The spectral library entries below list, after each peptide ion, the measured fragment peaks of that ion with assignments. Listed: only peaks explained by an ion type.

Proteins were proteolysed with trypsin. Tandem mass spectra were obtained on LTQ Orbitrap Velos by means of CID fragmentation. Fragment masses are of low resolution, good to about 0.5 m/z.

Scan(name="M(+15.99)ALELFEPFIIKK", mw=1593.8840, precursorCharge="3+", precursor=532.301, peaks=[(332.14,2,"b3"),(373.41,14,"y6 2+"),(461.26,2,"b4"),(511.28,100,"y8 2+"),(568.00,8,"y9 2+"),(574.28,2,"b5"),(575.33,1,"b5 13C"),(623.51,2,"y10-H2O 2+"),(632.59,13,"y10 2+"),(689.14,27,"y11 2+"),(724.69,9,"y12 2+"),(745.54,9,"y6"),(746.55,4,"y6 13C"),(850.47,2,"b7")])
Match probability: 99%

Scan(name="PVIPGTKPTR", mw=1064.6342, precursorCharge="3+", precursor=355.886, peaks=[(169.10,14,"a2"),(175.10,2,"y1"),(187.15,3,"y3 2+"),(197.06,11,"b2"),(310.21,7,"b3"),(330.33,3,"y6 2+"),(338.33,15,"b7-H2O 2+"),(373.21,35,"y3"),(374.21,6,"y3 13C"),(378.84,59,"y7 2+"),(435.41,100,"y8 2+"),(484.92,34,"y9 2+"),(547.30,4,"b6-H2O"),(565.27,6,"b6"),(566.44,1,"b6 13C"),(756.43,4,"y7"),(757.56,1,"y7 13C")])
Match probability: 99%

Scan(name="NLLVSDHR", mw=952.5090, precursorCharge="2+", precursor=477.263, peaks=[(175.13,4,"y1"),(200.11,24,"a2"),(228.13,17,"b2"),(312.16,22,"y2"),(323.29,3,"b3-H2O"),(324.23,3,"b3-NH3"),(341.23,54,"b3"),(363.97,42,"y6 2+"),(420.45,10,"y7 2+"),(427.27,8,"y3"),(440.32,15,"b4"),(441.36,6,"b4 13C"),(468.53,68,"p-H2O 2+"),(514.29,51,"y4"),(515.27,6,"y4 13C"),(595.36,3,"y5-H2O"),(613.38,100,"y5"),(614.36,15,"y5 13C"),(642.41,4,"b6"),(726.47,75,"y6"),(727.45,15,"y6 13C")])
Match probability: 99%

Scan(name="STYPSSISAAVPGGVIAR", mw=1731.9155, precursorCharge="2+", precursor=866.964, peaks=[(572.33,1,"y6"),(669.43,100,"y7"),(670.44,14,"y7 13C"),(682.44,4,"y15-H2O 2+"),(691.51,36,"y15 2+"),(718.28,9,"b7-H2O"),(719.44,2,"b7-H2O 13C"),(736.34,7,"b7"),(737.52,2,"b7 13C"),(768.48,18,"y8"),(769.50,4,"y8 13C"),(773.11,17,"y16 2+"),(805.46,2,"b8-H2O"),(823.38,3,"b8"),(839.52,17,"y9"),(840.52,6,"y9 13C"),(876.39,3,"b9-H2O"),(910.59,6,"y10"),(911.54,2,"y10 13C"),(947.47,8,"b10-H2O"),(948.43,2,"b10-H2O 13C"),(965.48,6,"b10"),(966.50,2,"b10 13C"),(997.60,37,"y11"),(998.61,9,"y11 13C"),(1046.50,29,"b11-H2O"),(1064.54,23,"b11"),(1065.60,10,"b11 13C"),(1110.74,5,"y12"),(1111.71,1,"y12 13C"),(1197.81,2,"y13"),(1381.86,4,"y15"),(1382.84,1,"y15 13C")])
Match probability: 99%

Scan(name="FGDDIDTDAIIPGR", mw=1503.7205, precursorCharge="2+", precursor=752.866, peaks=[(329.18,70,"y3"),(435.22,6,"b4"),(442.28,52,"y4"),(443.31,4,"y4 13C"),(520.26,7,"a5"),(548.22,8,"b5"),(555.45,11,"y5"),(626.43,10,"y6"),(650.97,5,"y12 2+"),(663.31,8,"b6"),(741.54,13,"y7"),(842.51,16,"y8"),(843.61,4,"y8 13C"),(879.47,8,"b8"),(880.59,4,"b8 13C"),(939.54,4,"y9-H2O"),(950.51,12,"b9"),(957.58,39,"y9"),(958.63,9,"y9 13C"),(1045.56,16,"b10-H2O"),(1063.47,50,"b10"),(1064.57,14,"b10 13C"),(1070.69,8,"y10"),(1158.56,23,"b11-H2O"),(1159.60,7,"b11-H2O 13C"),(1176.57,100,"b11"),(1177.58,34,"b11 13C")])
Match probability: 99%